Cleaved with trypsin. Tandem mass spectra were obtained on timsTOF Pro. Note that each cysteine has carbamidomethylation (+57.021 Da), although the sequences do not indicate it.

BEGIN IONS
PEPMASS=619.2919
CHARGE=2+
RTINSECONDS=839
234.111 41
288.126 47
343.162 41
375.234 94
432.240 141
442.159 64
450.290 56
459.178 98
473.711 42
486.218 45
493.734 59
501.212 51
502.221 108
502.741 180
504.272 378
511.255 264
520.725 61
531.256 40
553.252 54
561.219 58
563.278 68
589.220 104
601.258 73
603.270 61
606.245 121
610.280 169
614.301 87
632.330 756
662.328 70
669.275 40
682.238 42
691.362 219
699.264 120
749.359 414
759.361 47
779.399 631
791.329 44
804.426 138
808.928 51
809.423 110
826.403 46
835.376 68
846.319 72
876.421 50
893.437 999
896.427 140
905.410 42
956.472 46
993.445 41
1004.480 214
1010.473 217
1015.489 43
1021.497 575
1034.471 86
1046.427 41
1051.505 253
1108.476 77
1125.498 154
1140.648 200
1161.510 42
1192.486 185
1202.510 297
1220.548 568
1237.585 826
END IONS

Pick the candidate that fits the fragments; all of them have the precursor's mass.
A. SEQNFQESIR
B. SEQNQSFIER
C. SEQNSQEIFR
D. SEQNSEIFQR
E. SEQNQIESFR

A
Ion types: b and y; matched: 9 for A, 5 for B, 5 for C, 5 for D and 5 for E.

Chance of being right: 0.99
Matched peaks: 375.234 = y3 | 442.159 = b4-NH3 | 459.178 = b4 | 502.741 = y8-NH3^2 | 504.272 = y4 | 511.255 = y8^2 | 589.220 = b5-NH3 | 606.245 = b5 | 610.280 = prec-H2O^2 | 632.330 = y5 | 779.399 = y6 | 846.319 = b7-NH3 | 876.421 = y7-NH3 | 893.437 = y7 | 1004.480 = y8-NH3 | 1021.497 = y8 | 1046.427 = b9-NH3